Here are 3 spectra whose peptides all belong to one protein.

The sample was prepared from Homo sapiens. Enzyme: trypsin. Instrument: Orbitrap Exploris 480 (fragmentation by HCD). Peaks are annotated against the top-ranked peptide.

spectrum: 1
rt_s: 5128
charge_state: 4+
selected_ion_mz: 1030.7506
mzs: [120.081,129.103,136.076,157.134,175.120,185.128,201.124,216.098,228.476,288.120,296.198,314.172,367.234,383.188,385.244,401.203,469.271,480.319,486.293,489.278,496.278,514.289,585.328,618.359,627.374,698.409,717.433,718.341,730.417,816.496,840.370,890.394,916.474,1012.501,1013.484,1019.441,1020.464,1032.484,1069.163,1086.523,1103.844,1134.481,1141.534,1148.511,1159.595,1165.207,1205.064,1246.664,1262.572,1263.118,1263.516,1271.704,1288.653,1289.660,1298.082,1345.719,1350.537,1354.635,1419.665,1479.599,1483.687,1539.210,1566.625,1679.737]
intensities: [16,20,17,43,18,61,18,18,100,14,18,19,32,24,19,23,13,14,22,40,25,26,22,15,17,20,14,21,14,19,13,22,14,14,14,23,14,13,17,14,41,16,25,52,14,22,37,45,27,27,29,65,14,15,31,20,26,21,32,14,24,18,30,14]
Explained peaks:
ion	m/z
y4	489.28
y6 +ND	718.34
y8 +GD	890.39
y9 +E	1019.44
y10 +D	1134.48
y11 +E	1263.52
y12 +S	1350.54
y13 +E	1479.60
y14 +S	1566.63
y20++	1148.51
y21++ +L	1205.06
y22++ +D	1262.57
y23++ +A	1298.08
y24++ +L	1354.64
y26++ +EE	1483.69
y29+++ +SQQ	1103.84
y30+++ +L	1141.53
y31+++ +A	1165.21
b2 +LA	185.13
b3 +E	314.17
b4 +S	401.20
b5 +L	514.29
b6 +L	627.37
b7 +A	698.41
y1-H2O	129.10
y27-NH3++	1539.21
b4-H2O	383.19
b5-H2O	496.28
a2	157.13
a5	486.29
SL internal	201.12
SQ internal	216.10
AES internal	288.12
SLLA internal	385.24
PKDYLL internal	730.42
imm. Y	136.08
Call: LAESLLALSQQEELADLPKDYLLSESEDEGDNDGERK, confident

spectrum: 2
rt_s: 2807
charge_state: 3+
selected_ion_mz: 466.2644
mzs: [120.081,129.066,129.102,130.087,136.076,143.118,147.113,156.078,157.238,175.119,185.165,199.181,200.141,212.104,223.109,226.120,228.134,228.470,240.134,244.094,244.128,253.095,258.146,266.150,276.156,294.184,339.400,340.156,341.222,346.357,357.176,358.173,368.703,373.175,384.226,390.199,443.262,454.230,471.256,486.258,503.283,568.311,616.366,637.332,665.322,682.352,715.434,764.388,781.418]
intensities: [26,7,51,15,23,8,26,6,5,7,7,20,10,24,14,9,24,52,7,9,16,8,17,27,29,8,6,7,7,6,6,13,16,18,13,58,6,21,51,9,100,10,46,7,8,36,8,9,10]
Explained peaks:
ion	m/z
y1 +K	147.11
y2 +E	276.16
y3 +N	390.20
y4 +I	503.28
y5 +I	616.37
y6 +V	715.43
b2 +DK	244.13
b3 +N	358.17
b4 +L	471.26
b5 +P	568.31
b6 +N	682.35
b7 +V	781.42
y1-H2O	129.10
y1-NH3	130.09
y2-H2O	258.15
y3-NH3	373.18
y4-NH3	486.26
b2-H2O	226.12
b4-NH3	454.23
b6-NH3	665.32
b7-NH3	764.39
a4	443.26
NL-CO internal	200.14
PN internal	212.10
NL internal	228.13
NE internal	244.09
INE internal	357.18
Call: DKNLPNVIINEK, confident

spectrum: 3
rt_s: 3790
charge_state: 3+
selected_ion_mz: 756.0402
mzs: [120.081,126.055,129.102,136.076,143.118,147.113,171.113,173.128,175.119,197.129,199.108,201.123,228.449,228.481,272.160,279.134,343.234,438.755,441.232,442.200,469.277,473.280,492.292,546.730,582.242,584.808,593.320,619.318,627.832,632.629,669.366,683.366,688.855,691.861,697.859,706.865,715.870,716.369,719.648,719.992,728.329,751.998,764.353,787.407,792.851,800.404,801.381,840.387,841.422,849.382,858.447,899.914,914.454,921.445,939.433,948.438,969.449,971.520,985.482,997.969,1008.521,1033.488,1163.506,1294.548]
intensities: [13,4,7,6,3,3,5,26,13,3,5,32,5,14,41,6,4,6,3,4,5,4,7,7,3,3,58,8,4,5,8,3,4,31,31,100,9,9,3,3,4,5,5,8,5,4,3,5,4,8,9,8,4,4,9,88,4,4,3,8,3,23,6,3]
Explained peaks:
ion	m/z
y1 +R	175.12
y7	969.45
y11++	728.33
y12++ +E	792.85
y13++ +I	849.38
y14++ +T	899.91
y15++ +P	948.44
y16++ +V	997.97
y17++ +A	1033.49
b2 +SL	201.12
b3 +A	272.16
y13-H2O++	840.39
y15-H2O++	939.43
a2	173.13
PTIE internal	441.23
Call: SLAVPTIEELEDEEERNHR, fairly confident

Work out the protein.
U3 small nucleolar RNA-associated protein 14 homolog A (UTP14A, Q9BVJ6).

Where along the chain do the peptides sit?
LAESLLALSQQEELADLPKDYLLSESEDEGDNDGERK (6-42), SLAVPTIEELEDEEERNHR (574-592), DKNLPNVIINEK (661-672).

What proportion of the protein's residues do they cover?
9% coverage, from 68 of 771 residues.